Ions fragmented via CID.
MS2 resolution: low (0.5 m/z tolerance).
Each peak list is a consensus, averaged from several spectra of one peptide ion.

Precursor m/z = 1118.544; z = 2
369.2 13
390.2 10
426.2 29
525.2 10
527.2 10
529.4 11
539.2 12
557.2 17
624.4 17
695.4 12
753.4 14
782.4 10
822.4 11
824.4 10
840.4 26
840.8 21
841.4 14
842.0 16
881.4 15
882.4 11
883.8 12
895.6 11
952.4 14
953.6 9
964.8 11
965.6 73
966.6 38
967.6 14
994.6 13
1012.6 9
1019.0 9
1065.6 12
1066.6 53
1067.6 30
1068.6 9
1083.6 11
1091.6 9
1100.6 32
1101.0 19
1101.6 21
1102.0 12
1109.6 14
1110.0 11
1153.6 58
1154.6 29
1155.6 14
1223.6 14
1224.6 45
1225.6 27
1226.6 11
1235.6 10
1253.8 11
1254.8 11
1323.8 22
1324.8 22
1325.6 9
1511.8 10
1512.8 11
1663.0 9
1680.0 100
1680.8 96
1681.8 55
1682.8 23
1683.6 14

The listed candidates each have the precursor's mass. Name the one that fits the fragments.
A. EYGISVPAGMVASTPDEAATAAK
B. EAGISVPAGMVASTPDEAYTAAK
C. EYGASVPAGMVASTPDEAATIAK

Choice B (EAGISVPAGMVASTPDEAYTAAK). Compare the matched b and y ions: 1 for A, 17 for B and 1 for C.

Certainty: 0.99
Interpreted peaks: 390.2 [y4], 529.4 [a6], 557.2 [b6], 624.4 [y6], 753.4 [y7], 782.4 [b9], 840.4 [y17++], 895.6 [b10-H2O], 965.6 [y9], 966.6 [y9 isotope], 994.6 [b11-H2O], 1012.6 [b11], 1065.6 [b12-H2O], 1066.6 [y10], 1067.6 [y10 isotope], 1083.6 [b12], 1109.6 [prec-H2O++], 1153.6 [y11], 1154.6 [y11 isotope], 1224.6 [y12], 1225.6 [y12 isotope], 1253.8 [b14-H2O], 1323.8 [y13], 1324.8 [y13 isotope], 1511.8 [y15], 1512.8 [y15 isotope], 1680.0 [y17], 1680.8 [y17 isotope]